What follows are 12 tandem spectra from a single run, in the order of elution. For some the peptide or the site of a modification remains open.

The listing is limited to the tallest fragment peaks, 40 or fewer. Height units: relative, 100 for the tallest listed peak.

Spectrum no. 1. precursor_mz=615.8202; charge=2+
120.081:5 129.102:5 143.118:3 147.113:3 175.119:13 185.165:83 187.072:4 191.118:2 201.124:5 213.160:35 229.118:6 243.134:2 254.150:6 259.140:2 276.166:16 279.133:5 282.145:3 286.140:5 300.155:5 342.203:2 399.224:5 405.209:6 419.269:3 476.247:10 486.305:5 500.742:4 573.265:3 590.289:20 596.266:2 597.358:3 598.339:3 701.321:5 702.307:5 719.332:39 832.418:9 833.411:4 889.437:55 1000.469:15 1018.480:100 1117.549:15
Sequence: IVQ(deam)GIENAETR, 99%
Share of listed intensity explained: 90%; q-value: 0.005; Precursor neutral mass: 1229.626 Da
Matched peaks: 1018.480 [y9] | 185.165 [a2] | 889.437 [y8] | 719.332 [y6] | 213.160 [b2] | 590.289 [y5] | 276.166 [y2] | 1000.469 [y9-H2O] | 1117.549 [y10] | 175.119 [y1] | 476.247 [y4] | 832.418 [y7] | 229.118 [internal-VQ(deam)] | 405.209 [y3] | 201.124 [internal-VQ(deam)-CO] | 701.321 [y6-H2O] | 300.155 [internal-Q(deam)GI] | 399.224 [b4] | 286.140 [internal-VQ(deam)G] | 702.307 [y6-NH3] | 500.742 [y9-H2O++] | 187.072 [internal-Q(deam)G] | 573.265 [y5-NH3] | 342.203 [b3] | 243.134 [internal-IE] | 259.140 [y2-NH3]

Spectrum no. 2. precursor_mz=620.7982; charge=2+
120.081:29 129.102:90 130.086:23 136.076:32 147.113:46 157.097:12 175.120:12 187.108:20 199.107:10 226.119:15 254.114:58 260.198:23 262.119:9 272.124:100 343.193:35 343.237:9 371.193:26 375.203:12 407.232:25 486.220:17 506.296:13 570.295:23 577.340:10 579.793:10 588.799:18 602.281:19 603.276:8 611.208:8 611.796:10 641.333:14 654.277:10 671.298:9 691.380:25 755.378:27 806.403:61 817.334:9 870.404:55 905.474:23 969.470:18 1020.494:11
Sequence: (fo)-KDVDNAYM(ox)IK, 90%
Share of listed intensity explained: 80%; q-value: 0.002; Precursor neutral mass: 1239.582 Da
Matched peaks: 272.124 [b2] | 129.102 [a1] | 806.403 [y7-CH4SO] | 254.114 [b2-H2O] | 870.404 [y7] | 147.113 [y1] | 136.076 [imm. Y] | 755.378 [y6] | 371.193 [b3] | 407.232 [y3] | 691.380 [y6-CH4SO] | 905.474 [y8-CH4SO] | 570.295 [y4] | 130.086 [y1-NH3] | 260.198 [y2] | 588.799 [p-CH4SO++] | 969.470 [y8] | 486.220 [b4] | 641.333 [y5] | 506.296 [y4-CH4SO] | 157.097 [b1] | 1020.494 [y9-CH4SO] | 611.796 [p-H2O++] | 654.277 [b6-NH3] | 343.237 [y3-CH4SO] | 671.298 [b6] | 817.334 [b7-NH3]

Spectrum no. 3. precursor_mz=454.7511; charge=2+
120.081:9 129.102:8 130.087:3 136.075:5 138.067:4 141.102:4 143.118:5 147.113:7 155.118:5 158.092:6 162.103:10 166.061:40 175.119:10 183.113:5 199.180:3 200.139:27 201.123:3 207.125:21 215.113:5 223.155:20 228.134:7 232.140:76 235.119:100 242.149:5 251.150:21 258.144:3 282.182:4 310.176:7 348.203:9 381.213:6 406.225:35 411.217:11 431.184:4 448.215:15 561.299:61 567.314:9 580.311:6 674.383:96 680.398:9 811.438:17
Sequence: PHLITDGR, 99%
Share of listed intensity explained: 71%; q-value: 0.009; Precursor neutral mass: 907.488 Da
Matched peaks: 235.119 [b2] | 674.383 [y6] | 232.140 [y2] | 561.299 [y5] | 406.225 [y7++] | 207.125 [a2] | 251.150 [internal-HL] | 223.155 [internal-HL-CO] | 811.438 [y7] | 448.215 [y4] | 175.119 [y1] | 348.203 [b3] | 158.092 [y1-NH3] | 215.113 [y2-NH3] | 431.184 [y4-NH3]

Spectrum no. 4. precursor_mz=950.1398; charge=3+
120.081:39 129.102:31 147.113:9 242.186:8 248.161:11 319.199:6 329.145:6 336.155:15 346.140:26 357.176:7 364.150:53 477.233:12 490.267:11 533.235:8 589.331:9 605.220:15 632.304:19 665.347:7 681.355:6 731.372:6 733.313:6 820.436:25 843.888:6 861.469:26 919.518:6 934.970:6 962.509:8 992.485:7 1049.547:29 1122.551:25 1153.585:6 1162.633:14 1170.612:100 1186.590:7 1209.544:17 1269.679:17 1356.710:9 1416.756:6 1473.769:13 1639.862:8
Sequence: (fo)-TSFIKPYNDDPSVGHLSTPVTSSAATK, 85%
Share of listed intensity explained: 63%; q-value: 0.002; Precursor neutral mass: 2847.398 Da
Matched peaks: 364.150 [b3] | 120.081 [imm. F] | 129.102 [y1-H2O] | 1049.547 [y11] | 861.469 [y9] | 346.140 [b3-H2O] | 1122.551 [y22++] | 820.436 [y17++] | 1209.544 [b10] | 605.220 [internal-PYNDD] | 336.155 [a3] | 1162.633 [y12] | 477.233 [b4] | 248.161 [y2] | 1356.710 [y14] | 147.113 [y1] | 242.186 [internal-IK] | 962.509 [y10] | 1639.862 [y17] | 992.485 [y20++] | 665.347 [y7] | 843.888 [b15++] | 319.199 [y3]

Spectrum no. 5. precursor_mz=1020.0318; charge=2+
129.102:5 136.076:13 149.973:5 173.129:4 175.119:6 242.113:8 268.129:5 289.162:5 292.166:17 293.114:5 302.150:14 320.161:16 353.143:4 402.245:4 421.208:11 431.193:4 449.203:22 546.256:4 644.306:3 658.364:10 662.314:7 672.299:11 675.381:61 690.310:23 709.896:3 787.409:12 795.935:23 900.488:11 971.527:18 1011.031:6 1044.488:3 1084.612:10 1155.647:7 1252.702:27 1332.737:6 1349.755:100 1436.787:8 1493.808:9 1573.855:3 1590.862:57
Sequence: (fo)-KYEPGSPPALALEQQINR, 80% / K(fo)YEPGSPPALALEQQINR, 10%
Too few site-determining ions to place the modification firmly.
Precursor neutral mass: 2038.049 Da
Matched peaks under the best match: 1349.755 [y12] | 675.381 [y12++] | 1590.862 [y15] | 1252.702 [y11] | 795.935 [y15++] | 690.310 [b6] | 449.203 [b3] | 971.527 [y8] | 292.166 [a2] | 320.161 [b2] | 302.150 [b2-H2O] | 136.076 [imm. Y] | 787.409 [y6] | 672.299 [b6-H2O] | 421.208 [a3] | 900.488 [y7] | 658.364 [y5] | 1084.612 [y9] | 1493.808 [y14] | 1436.787 [y13] | 242.113 [internal-PGS] | 662.314 [a6] | 1155.647 [y10] | 175.119 [y1] | 1011.031 [p-H2O++] | 1332.737 [y12-NH3] | 129.102 [a1] | 289.162 [y2] | 293.114 [internal-YE] | 546.256 [b4] | 431.193 [b3-H2O] | 402.245 [y3] | 709.896 [y13-H2O++]

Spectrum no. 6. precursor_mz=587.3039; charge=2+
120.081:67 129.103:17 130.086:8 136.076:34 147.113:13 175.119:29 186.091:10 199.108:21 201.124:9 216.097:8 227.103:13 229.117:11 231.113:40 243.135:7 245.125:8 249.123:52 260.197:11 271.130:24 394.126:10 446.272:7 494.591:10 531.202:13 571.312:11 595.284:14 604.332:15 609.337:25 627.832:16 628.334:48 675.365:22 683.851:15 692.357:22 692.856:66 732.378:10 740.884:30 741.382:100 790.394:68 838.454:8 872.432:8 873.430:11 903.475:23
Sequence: (fo)-EIIDASQELK, 85%
Share of listed intensity explained: 22%; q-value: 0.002; Precursor neutral mass: 1172.593 Da
Matched peaks: 790.394 [y7] | 271.130 [b2] | 903.475 [y8] | 675.365 [y6] | 129.103 [y1-H2O] | 604.332 [y5] | 147.113 [y1] | 260.197 [y2] | 130.086 [y1-NH3] | 243.135 [a2]

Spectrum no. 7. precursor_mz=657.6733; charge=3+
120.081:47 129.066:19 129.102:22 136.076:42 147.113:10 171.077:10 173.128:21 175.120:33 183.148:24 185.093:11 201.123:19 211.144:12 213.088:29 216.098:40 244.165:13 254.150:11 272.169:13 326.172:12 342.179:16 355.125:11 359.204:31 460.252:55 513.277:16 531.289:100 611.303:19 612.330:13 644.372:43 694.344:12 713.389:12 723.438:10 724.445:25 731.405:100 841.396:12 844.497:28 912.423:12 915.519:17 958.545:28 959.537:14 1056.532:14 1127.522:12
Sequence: TNPN(deam)LGLDTEALSLATPSR, 85%
Share of listed intensity explained: 63%; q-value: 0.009; Precursor neutral mass: 1969.998 Da
Matched peaks: 731.405 [y7] | 531.289 [y5] | 460.252 [y4] | 644.372 [y6] | 216.098 [b2] | 175.120 [y1] | 359.204 [y3] | 213.088 [internal-PN(deam)] | 844.497 [y8] | 173.128 [internal-LS-CO] | 201.123 [internal-LS] | 611.303 [internal-PN(deam)LGLD] | 915.519 [y9] | 513.277 [y5-H2O] | 342.179 [y3-NH3] | 713.389 [y7-H2O] | 326.172 [internal-PN(deam)L] | 694.344 [b7-NH3] | 1127.522 [b11] | 185.093 [internal-PS]

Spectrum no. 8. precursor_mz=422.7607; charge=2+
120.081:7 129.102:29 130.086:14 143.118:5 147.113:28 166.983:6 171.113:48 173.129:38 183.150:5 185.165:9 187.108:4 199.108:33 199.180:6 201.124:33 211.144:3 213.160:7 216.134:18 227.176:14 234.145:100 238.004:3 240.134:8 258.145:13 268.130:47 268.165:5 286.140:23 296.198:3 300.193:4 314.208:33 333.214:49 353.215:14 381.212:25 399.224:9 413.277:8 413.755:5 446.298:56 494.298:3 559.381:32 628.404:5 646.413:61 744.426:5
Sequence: (fo)-GLSLLVSK, 85%
Share of listed intensity explained: 92%; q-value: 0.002; Precursor neutral mass: 843.507 Da
Matched peaks: 234.145 [y2] | 646.413 [y6] | 446.298 [y4] | 333.214 [y3] | 171.113 [a2] | 268.130 [b3-H2O] | 173.129 [internal-LS-CO] | 314.208 [internal-LSL] | 199.108 [b2] | 201.124 [internal-LS] | 559.381 [y5] | 129.102 [y1-H2O] | 147.113 [y1] | 381.212 [b4-H2O] | 286.140 [b3] | 216.134 [y2-H2O] | 227.176 [internal-LL] | 130.086 [y1-NH3] | 258.145 [a3] | 185.165 [internal-LV-CO] | 399.224 [b4] | 413.277 [internal-SLLV] | 213.160 [internal-LV] | 199.180 [internal-LL-CO] | 413.755 [p-H2O++] | 628.404 [y6-H2O] | 187.108 [internal-VS] | 300.193 [internal-LVS] | 494.298 [b5-H2O] | 296.198 [internal-LSL-H2O]

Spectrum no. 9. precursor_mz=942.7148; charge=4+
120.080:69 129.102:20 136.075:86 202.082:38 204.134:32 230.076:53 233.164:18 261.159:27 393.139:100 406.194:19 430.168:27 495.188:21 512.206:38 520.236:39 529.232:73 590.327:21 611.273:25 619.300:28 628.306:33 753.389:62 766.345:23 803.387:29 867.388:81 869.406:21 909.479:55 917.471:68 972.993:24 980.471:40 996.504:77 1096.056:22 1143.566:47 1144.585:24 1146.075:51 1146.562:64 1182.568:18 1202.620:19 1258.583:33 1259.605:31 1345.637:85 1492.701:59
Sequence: SNNNVVTSSFEGQITDIQPLDKGETLITM(ox)VNSN(deam)GK, 85%
Share of listed intensity explained: 46%; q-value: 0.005; Precursor neutral mass: 3766.830 Da
Matched peaks: 867.388 [y8] | 529.232 [b5] | 120.080 [imm. F] | 917.471 [y17++] | 1146.075 [y21++] | 980.471 [y9] | 520.236 [y5] | 512.206 [b5-NH3] | 202.082 [b2] | 628.306 [b6] | 204.134 [y2] | 803.387 [y15-H2O++] | 619.300 [y6] | 430.168 [b4] | 611.273 [b6-NH3] | 972.993 [y18-NH3++] | 766.345 [y7] | 129.102 [y1-H2O] | 1202.620 [y22++] | 406.194 [y4]

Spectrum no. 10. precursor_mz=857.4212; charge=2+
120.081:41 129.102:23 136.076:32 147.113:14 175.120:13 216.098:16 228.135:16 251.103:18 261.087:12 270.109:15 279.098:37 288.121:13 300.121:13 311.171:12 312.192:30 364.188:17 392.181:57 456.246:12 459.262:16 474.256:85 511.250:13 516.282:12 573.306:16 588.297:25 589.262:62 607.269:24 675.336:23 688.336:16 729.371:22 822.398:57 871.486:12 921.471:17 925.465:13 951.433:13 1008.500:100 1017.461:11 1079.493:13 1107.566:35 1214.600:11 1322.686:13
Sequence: (fo)-SYLNTVSVFSNPTEK, 85%
Share of listed intensity explained: 74%; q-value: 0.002; Precursor neutral mass: 1712.828 Da
Matched peaks: 1008.500 [y9] | 474.256 [y4] | 589.262 [b5-H2O] | 392.181 [b3] | 822.398 [y7] | 120.081 [imm. F] | 279.098 [b2] | 1107.566 [y10] | 136.076 [imm. Y] | 588.297 [y5] | 607.269 [b5] | 129.102 [y1-H2O] | 675.336 [y6] | 251.103 [a2] | 921.471 [y8] | 364.188 [a3] | 216.098 [internal-NT] | 228.135 [internal-LN] | 688.336 [b6-H2O] | 147.113 [y1] | 456.246 [y4-H2O] | 261.087 [b2-H2O]

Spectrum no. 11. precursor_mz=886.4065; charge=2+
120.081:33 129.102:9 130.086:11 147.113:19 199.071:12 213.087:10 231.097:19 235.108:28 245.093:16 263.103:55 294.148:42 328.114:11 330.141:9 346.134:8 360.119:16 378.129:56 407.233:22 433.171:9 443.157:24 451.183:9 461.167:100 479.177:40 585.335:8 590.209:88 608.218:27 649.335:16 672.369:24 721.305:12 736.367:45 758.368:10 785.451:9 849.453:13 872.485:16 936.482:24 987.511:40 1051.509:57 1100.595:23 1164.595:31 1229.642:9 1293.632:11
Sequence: (fo)-SFDTEIDSLSNQIM(ox)K, 85%
Share of listed intensity explained: 93%; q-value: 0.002; Precursor neutral mass: 1770.798 Da
Matched peaks: 461.167 [b4-H2O] | 590.209 [b5-H2O] | 1051.509 [y9] | 378.129 [b3] | 263.103 [b2] | 736.367 [y6] | 294.148 [y2] | 987.511 [y9-CH4SO] | 479.177 [b4] | 120.081 [imm. F] | 1164.595 [y10] | 235.108 [a2] | 608.218 [b5] | 672.369 [y6-CH4SO] | 936.482 [y8] | 1100.595 [y10-CH4SO] | 407.233 [y3] | 231.097 [internal-TE] | 147.113 [y1] | 649.335 [y5] | 872.485 [y8-CH4SO] | 360.119 [b3-H2O] | 245.093 [b2-H2O] | 849.453 [y7] | 721.305 [b6] | 130.086 [y1-NH3] | 1293.632 [y11] | 213.087 [internal-TE-H2O] | 129.102 [y1-H2O] | 785.451 [y7-CH4SO] | 1229.642 [y11-CH4SO] | 451.183 [a4] | 330.141 [internal-SNQ] | 585.335 [y5-CH4SO]

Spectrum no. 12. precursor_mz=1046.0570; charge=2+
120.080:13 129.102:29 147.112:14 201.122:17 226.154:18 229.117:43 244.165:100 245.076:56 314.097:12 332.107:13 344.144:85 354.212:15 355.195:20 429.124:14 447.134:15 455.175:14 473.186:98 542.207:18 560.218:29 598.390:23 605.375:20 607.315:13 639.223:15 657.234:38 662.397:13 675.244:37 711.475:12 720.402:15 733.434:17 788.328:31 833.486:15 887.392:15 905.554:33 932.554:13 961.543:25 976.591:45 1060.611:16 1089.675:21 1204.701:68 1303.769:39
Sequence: (fo)-SLDESDLVDIAGHILLQPK, 90%
Share of listed intensity explained: 83%; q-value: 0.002; Precursor neutral mass: 2090.099 Da
Matched peaks: 244.165 [y2] | 473.186 [b4] | 344.144 [b3] | 1204.701 [y11] | 245.076 [internal-DE] | 976.591 [y9] | 229.117 [b2] | 1303.769 [y12] | 657.234 [b6-H2O] | 675.244 [b6] | 905.554 [y8] | 788.328 [b7] | 129.102 [y1-H2O] | 560.218 [b5] | 598.390 [y5] | 1089.675 [y10] | 355.195 [y3-NH3] | 542.207 [b5-H2O] | 226.154 [y2-H2O] | 201.122 [a2] | 354.212 [y3-H2O] | 447.134 [internal-DESD] | 887.392 [b8] | 455.175 [b4-H2O] | 147.112 [y1] | 332.107 [internal-DES] | 711.475 [y6] | 314.097 [internal-DES-H2O]

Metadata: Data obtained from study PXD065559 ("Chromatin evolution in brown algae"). For digestion, trypsin was used. Fragmentation: HCD.